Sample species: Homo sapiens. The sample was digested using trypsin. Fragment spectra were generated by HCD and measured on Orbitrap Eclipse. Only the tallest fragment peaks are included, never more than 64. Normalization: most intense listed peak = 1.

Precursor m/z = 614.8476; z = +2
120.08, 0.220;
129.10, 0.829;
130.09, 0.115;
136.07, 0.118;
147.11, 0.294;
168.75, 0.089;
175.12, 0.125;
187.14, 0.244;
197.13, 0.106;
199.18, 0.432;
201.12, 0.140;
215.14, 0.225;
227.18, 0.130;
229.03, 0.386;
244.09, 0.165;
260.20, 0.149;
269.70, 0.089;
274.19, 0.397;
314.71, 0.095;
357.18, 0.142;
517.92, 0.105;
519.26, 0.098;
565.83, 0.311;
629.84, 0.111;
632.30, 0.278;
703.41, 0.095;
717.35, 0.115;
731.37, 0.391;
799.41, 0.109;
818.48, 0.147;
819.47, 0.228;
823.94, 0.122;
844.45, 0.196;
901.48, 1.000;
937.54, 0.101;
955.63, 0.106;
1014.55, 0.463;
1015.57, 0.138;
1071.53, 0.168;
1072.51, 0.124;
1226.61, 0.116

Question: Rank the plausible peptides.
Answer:
#1 LTLGLVNEDVR | confident, 99%

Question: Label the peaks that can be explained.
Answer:
- 175.12: y1
- 187.14: a2
- 197.13: b2-H2O
- 215.14: b2
- 274.19: y2
- 357.18: y6-H2O 2+
- 632.30: y5
- 731.37: y6
- 844.45: y7
- 901.48: y8
- 1014.55: y9

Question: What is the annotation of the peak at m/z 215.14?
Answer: The ion b2 accounts for m/z 215.14: the first 2 residues (LT), charge 1+.

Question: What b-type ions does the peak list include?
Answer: b2.

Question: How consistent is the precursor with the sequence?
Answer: The theoretical value, m/z 614.8484, yields a relative error of -1.3 ppm.